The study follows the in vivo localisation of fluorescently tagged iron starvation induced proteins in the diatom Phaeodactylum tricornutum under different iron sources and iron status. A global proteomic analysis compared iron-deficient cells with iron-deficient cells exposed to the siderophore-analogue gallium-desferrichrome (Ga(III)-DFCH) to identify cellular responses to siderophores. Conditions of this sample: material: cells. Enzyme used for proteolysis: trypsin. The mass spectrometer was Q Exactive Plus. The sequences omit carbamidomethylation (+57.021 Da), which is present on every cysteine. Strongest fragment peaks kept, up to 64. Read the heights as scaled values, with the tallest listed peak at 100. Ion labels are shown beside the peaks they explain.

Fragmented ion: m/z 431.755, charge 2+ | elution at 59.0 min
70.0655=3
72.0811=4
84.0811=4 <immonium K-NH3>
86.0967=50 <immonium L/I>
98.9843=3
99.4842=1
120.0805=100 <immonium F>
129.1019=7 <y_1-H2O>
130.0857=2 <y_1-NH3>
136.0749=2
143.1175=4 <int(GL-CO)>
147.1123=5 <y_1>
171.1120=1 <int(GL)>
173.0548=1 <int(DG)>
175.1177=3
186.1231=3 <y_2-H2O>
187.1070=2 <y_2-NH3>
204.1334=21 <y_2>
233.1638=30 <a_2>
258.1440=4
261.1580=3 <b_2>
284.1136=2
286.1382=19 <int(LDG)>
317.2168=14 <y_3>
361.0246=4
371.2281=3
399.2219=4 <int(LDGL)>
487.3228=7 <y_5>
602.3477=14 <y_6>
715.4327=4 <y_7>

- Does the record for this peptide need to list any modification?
  No, none.

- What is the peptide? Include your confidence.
  1) FLDGLLGK - firm

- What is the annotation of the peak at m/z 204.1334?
  The ion at m/z 204.1334 is y_2, corresponding to the last 2 residues (GK), charge 1+.